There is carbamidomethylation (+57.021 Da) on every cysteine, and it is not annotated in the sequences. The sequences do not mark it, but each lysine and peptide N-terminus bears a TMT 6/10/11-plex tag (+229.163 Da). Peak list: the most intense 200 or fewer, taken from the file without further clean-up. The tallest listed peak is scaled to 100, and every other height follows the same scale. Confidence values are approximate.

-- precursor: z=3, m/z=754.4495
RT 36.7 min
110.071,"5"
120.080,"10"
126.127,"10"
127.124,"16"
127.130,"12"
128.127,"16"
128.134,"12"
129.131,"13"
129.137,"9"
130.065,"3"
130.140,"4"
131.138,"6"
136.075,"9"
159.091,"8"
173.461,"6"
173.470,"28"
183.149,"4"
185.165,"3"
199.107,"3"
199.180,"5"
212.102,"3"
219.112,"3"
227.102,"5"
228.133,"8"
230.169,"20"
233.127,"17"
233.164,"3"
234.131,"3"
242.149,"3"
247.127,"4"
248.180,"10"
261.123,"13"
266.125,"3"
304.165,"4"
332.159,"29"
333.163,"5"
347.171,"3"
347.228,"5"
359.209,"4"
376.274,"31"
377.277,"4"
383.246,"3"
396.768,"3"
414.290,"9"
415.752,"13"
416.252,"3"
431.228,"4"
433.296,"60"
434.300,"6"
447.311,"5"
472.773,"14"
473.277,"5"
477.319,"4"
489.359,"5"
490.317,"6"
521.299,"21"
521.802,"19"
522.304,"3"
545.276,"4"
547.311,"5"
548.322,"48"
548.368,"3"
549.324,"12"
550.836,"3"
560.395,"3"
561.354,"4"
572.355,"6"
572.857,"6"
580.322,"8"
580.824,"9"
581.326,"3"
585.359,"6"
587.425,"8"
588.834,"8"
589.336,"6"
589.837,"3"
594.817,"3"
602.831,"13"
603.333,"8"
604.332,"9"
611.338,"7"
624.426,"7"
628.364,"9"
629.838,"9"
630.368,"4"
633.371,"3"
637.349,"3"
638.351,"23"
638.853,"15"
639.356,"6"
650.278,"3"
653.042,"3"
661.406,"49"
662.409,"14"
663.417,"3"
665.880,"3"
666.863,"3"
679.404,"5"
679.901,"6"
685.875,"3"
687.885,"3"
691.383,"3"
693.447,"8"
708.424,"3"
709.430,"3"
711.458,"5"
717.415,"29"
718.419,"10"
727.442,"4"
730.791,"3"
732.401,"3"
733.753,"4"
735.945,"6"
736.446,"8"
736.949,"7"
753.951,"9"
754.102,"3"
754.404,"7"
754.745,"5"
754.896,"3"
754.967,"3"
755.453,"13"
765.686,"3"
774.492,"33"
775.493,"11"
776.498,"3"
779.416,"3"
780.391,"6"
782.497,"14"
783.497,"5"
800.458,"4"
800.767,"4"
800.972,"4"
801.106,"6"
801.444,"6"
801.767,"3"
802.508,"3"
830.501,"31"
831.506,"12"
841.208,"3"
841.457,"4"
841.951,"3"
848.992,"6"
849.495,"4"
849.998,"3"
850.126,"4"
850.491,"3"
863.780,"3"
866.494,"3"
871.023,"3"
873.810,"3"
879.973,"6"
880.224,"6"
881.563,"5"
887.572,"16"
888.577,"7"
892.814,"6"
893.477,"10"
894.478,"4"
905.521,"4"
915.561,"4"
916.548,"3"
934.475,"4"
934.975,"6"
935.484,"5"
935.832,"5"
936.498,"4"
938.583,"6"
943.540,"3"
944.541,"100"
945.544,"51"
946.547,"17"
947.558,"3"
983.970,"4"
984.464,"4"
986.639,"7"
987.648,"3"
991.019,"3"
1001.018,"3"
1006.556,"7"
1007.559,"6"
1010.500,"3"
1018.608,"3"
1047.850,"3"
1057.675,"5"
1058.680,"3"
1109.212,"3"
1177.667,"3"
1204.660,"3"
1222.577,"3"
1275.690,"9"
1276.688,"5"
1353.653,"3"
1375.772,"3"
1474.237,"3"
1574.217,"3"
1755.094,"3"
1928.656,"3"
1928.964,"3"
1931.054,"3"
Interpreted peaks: 376.274: y1 | 433.296: y2 | 548.322: y3 | 661.406: y4 | 774.492: y5 | 887.572: y6 | 986.639: y7 | 1057.675: y8 | 547.311: b3 | 604.332: b4 | 717.415: b5 | 830.501: b6 | 944.541: b7 | 1204.660: b9 | 1275.690: b10 | 802.508: a6 | 916.548: a7 | 212.102: internal NP | 228.133: internal LN | 233.127: internal PY-CO | 261.123: internal PY | 332.159: internal PYA | 431.228: internal PYAV | 136.075: imm(Y) | 230.169: whole tag | 126.127: tag reporter | 127.124: tag reporter | 127.130: tag reporter | 128.127: tag reporter | 128.134: tag reporter | 129.131: tag reporter | 129.137: tag reporter | 130.140: tag reporter | 131.138: tag reporter | 234.131: internal PY-CO isotope | 333.163: internal PYA isotope | 377.277: y1 isotope | 434.300: y2 isotope | 549.324: y3 isotope | 662.409: y4 isotope | 663.417: y4 2nd isotope | 718.419: b5 isotope | 775.493: y5 isotope | 776.498: y5 2nd isotope | 831.506: b6 isotope | 888.577: y6 isotope | 945.544: b7 isotope | 946.547: b7 2nd isotope | 947.558: b7 3rd isotope | 987.648: y7 isotope | 1058.680: y8 isotope | 1276.688: b10 isotope
Likeliest peptide: SMVGLLNPYAVLLLN(+0.98)GK - 99%
Mods: deamidation on N15; Chemical formula: C99[13C]8H179N21[15N]2O27S; Theoretical neutral mass: 2260.3271 Da; Precursor mass error: -0.2 ppm; Matched intensity: 51%; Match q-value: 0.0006; Taxon: Chaetomium thermophilum; Observed mass: 2260.327 Da

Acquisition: The sample comes from Thermochaetoides thermophila. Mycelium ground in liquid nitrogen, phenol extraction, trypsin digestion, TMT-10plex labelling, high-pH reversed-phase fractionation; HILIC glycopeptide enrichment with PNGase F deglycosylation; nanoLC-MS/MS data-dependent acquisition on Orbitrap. Experimental condition: strain: CGMCC 3.17990; material: mycelium; medium: CCM medium; time: 3 days growth; temperature: 30, 50 and 55 °C mixed in one TMT set; fraction: 13. Digested with trypsin. Which instrument and fragmentation? Q Exactive Plus and HCD.